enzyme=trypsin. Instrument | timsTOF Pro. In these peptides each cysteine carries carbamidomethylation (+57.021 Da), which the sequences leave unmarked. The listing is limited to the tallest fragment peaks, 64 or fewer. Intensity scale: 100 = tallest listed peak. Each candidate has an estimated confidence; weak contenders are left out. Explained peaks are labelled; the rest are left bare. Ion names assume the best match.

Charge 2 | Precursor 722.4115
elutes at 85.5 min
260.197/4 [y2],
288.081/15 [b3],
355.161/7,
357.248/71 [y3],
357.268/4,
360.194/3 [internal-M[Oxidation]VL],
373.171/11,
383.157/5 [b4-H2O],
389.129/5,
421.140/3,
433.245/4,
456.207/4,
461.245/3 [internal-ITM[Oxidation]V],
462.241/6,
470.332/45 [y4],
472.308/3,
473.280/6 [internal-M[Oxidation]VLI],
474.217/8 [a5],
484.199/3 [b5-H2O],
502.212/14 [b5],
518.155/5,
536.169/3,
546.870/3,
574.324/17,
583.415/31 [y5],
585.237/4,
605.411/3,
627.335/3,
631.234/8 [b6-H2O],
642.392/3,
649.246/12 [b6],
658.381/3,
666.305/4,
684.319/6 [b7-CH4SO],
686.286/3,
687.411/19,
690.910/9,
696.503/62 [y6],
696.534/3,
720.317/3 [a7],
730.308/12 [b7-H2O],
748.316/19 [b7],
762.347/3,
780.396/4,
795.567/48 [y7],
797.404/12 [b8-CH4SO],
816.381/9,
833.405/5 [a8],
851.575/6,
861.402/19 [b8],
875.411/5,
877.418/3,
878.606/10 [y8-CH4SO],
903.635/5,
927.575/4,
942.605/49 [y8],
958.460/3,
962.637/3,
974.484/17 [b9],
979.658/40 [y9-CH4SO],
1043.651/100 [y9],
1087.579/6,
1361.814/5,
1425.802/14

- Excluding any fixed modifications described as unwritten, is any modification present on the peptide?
  Yes. What should be reported: oxidation on M6.

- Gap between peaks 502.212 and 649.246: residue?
  Gap 147.034: methionine (M) with oxidation, residue mass 147.035.

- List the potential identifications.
  1. GDDITM[Oxidation]VLILPLK (confidence 99%)

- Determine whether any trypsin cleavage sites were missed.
  It has none.

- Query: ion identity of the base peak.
  Peak at m/z 1043.651, assigned y9: the last 9 residues (TMVLILPLK), charge 1+.

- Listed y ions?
  y2, y3, y4, y5, y6, y7, y8 and y9.